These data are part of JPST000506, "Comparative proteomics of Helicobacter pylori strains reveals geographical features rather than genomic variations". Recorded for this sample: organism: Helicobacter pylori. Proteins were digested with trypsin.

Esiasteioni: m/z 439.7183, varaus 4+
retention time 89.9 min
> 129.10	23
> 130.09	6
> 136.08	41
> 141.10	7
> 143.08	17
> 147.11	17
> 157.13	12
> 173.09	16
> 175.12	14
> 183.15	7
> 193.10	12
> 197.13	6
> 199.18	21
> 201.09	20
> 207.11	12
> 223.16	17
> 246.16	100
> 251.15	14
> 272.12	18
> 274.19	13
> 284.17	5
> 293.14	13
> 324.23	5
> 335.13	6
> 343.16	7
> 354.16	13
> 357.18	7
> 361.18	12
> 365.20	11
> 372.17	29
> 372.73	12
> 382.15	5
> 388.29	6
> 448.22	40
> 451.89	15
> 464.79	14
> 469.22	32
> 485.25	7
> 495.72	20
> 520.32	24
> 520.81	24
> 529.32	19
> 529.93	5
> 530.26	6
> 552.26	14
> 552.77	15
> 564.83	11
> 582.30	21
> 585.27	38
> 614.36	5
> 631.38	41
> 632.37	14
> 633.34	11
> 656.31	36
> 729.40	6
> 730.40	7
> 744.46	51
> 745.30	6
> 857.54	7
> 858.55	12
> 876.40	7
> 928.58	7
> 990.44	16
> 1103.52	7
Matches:
1) APSFHIINGYAHSN[Deamidated]AR (99%)
PTMs: deamidation on N14
Chemical formula: C78H114N24O23
Theoretical neutral mass: 1754.8489 Da
Explained intensity: 48%
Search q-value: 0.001
Protein match: Elongation factor Ts (tsf, A0AAE7P6B7)
Explained peaks: 246.16 is y2, 136.08 is immonium Y, 448.22 is y4, 585.27 is y5, 656.31 is y6, 469.22 is internal PSFH, 372.17 is internal SFH, 582.30 is internal PSFHI, 495.72 is y9++, 990.44 is y9, 552.77 is y10++ isotope, 451.89 is y12+++, 552.26 is y10++, 175.12 is y1, 354.16 is internal SFH-H2O, 293.14 is y5++, 361.18 is y3, 485.25 is internal SFHI, 876.40 is y8, 141.10 is a2, 1103.52 is y10, 335.13 is internal NGY, 529.93 is y14+++